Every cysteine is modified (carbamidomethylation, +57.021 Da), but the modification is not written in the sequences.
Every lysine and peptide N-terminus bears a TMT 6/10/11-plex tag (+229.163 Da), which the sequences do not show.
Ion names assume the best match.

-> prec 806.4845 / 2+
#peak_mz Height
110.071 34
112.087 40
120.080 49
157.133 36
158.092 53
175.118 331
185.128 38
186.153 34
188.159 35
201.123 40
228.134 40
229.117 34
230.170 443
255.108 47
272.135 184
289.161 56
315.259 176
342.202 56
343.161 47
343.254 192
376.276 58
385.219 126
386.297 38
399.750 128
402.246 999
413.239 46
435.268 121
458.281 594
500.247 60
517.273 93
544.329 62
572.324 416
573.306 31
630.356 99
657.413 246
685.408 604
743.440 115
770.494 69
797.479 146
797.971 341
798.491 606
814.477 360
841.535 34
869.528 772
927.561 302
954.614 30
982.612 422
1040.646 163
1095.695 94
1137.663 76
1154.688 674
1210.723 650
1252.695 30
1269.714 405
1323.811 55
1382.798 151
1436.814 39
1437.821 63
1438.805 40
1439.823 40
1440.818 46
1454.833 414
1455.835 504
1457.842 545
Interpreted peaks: y1 +R 175.118, y2 +N 289.161, y3 +I 402.246, y4 +D 517.273, y5 +L 630.356, y6 +I 743.440, y7 +A 814.477, y8 +I 927.561, y9 +L 1040.646, y10 +N 1154.688, y11 +D 1269.714, b1 +L 343.254, b2 +D 458.281, b3 +N 572.324, b4 +L 685.408, b5 +I 798.491, b6 +A 869.528, b7 +I 982.612, b8 +L 1095.695, b9 +D 1210.723, b10 +I 1323.811, y1-NH3 158.092, y2-NH3 272.135, y3-NH3 385.219, y4-NH3 500.247, y10-NH3 1137.663, y11-NH3 1252.695, a1 315.259, a3 544.329, a4 657.413, a5 770.494, a6 841.535, a7 954.614, p-H2O++ 797.479, p-NH3++ 797.971, int. IA-CO 157.133, int. IA 185.128, int. LD-CO 201.123, int. NL 228.134, int. LD 229.117, int. ILD 342.202, int. DNL 343.161, int. AILD 413.239, imm R-NH3 112.087, tag ion 230.170
Sequences that fit:
- LDNLIAILDINR - secure
PTMs: only the fixed ones
Theoretical neutral mass: 1610.9558 Da
Source protein: Transketolase (TKT, A0ABI7YVR3)
Organism: Felis catus
Precursor neutral mass: 1610.954 Da
Residues the ladder does not order: none

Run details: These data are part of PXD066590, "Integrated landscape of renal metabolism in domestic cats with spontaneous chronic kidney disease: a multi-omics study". Taxonomy: Felis catus. Experimental condition: material: kidney medulla. Cleavage enzyme: trypsin. Tandem mass spectra were obtained on Orbitrap Fusion Lumos.